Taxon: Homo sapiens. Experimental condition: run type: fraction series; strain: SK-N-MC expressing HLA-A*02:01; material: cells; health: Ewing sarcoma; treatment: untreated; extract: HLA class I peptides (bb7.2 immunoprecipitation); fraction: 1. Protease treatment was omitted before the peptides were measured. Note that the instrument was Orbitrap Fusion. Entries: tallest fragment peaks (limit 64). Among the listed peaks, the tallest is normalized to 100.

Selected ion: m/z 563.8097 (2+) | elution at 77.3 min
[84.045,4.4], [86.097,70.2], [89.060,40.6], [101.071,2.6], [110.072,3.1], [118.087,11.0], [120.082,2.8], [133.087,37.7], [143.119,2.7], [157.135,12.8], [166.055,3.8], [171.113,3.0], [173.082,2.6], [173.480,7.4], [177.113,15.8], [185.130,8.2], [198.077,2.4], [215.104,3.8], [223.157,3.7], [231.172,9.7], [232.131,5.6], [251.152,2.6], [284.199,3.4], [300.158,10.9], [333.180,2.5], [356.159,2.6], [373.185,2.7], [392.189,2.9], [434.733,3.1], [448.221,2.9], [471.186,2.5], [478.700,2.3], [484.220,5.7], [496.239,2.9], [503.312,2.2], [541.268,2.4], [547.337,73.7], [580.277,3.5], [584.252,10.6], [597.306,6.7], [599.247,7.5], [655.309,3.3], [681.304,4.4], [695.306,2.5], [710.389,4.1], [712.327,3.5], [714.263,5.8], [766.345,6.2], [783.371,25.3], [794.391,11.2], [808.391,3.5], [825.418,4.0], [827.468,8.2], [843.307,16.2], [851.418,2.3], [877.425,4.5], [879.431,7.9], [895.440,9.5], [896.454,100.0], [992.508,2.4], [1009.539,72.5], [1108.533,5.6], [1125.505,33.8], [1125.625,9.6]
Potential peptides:
- ALDPSGNQLIV, probability 0.99
Theoretical neutral mass: 1125.6030 Da | Intensity explained: 49% | Cleavages seen: 7 of 10 | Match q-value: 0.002 | Source protein: Semaphorin-5B (SEMA5B, Q9P283) | Residues: 130-140 | Species: Homo sapiens
Assignments:
[84.045,4.4] (Q-NH3 immonium), [86.097,70.2] (L/I immonium), [89.060,40.6] (?), [101.071,2.6] (Q immonium), [110.072,3.1] (?), [118.087,11.0] (y1), [120.082,2.8] (?), [133.087,37.7] (?), [143.119,2.7] (?), [157.135,12.8] (a2), [166.055,3.8] (?), [171.113,3.0] (?), [173.082,2.6] (?), [173.480,7.4] (?), [177.113,15.8] (?), [185.130,8.2] (b2), [198.077,2.4] (?), [215.104,3.8] (?), [223.157,3.7] (?), [231.172,9.7] (y2), [232.131,5.6] (?), [251.152,2.6] (?), [284.199,3.4] (?), [300.158,10.9] (b3), [333.180,2.5] (?), [356.159,2.6] (internal-PSGN), [373.185,2.7] (?), [392.189,2.9] (?), [434.733,3.1] (?), [448.221,2.9] (?), [471.186,2.5] (?), [478.700,2.3] (?), [484.220,5.7] (internal-PSGNQ), [496.239,2.9] (?), [503.312,2.2] (?), [541.268,2.4] (b6), [547.337,73.7] (?), [580.277,3.5] (?), [584.252,10.6] (?), [597.306,6.7] (internal-PSGNQL), [599.247,7.5] (?), [655.309,3.3] (b7), [681.304,4.4] (?), [695.306,2.5] (?), [710.389,4.1] (?), [712.327,3.5] (?), [714.263,5.8] (?), [766.345,6.2] (b8-NH3), [783.371,25.3] (b8), [794.391,11.2] (?), [808.391,3.5] (?), [825.418,4.0] (?), [827.468,8.2] (y8), [843.307,16.2] (?), [851.418,2.3] (?), [877.425,4.5] (?), [879.431,7.9] (b9-NH3), [895.440,9.5] (?), [896.454,100.0] (b9), [992.508,2.4] (b10-NH3), [1009.539,72.5] (b10), [1108.533,5.6] (?), [1125.505,33.8] (?), [1125.625,9.6] (?)